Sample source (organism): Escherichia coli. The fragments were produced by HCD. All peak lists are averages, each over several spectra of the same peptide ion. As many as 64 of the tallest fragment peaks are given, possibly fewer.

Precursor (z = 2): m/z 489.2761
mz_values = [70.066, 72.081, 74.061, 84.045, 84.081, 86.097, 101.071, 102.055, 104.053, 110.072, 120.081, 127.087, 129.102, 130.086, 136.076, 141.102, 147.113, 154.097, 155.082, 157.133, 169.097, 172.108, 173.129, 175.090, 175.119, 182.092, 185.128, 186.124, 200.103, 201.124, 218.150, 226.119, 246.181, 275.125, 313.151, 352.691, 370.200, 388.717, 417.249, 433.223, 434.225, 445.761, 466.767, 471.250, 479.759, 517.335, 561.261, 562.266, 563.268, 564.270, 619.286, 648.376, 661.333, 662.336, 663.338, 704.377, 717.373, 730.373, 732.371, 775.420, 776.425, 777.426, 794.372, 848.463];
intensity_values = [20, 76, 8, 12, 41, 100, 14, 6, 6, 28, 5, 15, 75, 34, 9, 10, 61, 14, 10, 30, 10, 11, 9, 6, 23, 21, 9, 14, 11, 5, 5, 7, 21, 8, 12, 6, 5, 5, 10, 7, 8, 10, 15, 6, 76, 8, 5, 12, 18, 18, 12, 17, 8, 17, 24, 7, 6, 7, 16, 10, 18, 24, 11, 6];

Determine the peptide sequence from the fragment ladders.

Neutral precursor mass: 976.538 Da, from m/z 489.2761 at charge 2+.

y series, read from the C-terminus, starting from water plus a proton (19.018):
y1 147.113: +128.095 = K
y2 246.181: +99.068 = V
y(n) 517.335: +271.154 = a gap (residues unknown)
y(n) 648.376: +131.041 = M
From the last y ion up to MH+: 329.17 = a gap (residues unknown)

The b ions, taken from the N-terminus, build up from a proton (1.007):
b(n) 562.266: +561.259 = a gap (residues unknown)
b(n) 619.286: +57.020 = G
b(n) 732.371: +113.085 = L/I
Subtracting water and the last b ion from MH+: 227.16 = a mass that would fit K + V

Between the cleavages of b 562.266 and y 517.335, by the precursor mass: 101.05 = T

Partial sequence: [329.17]MTGLVK. Any L could be I.

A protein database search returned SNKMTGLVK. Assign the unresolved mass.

Gap 329.17 -> SNK (329.170)
Whole peptide: calculated 976.538 Da, measured 976.538.

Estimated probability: 0.99
Peak assignments:
m/z 72.081: imm(V)
m/z 74.061: imm(T)
m/z 84.081: imm(K-NH3)
m/z 86.097: imm(L/I)
m/z 104.053: imm(M)
m/z 129.102: y1-H2O
m/z 130.086: y1-NH3
m/z 147.113: y1
m/z 246.181: y2
m/z 313.151: b3-NH3
m/z 445.761: y8(2+)
m/z 517.335: y5
m/z 562.266: b5
m/z 619.286: b6
m/z 648.376: y6
m/z 704.377: a7
m/z 732.371: b7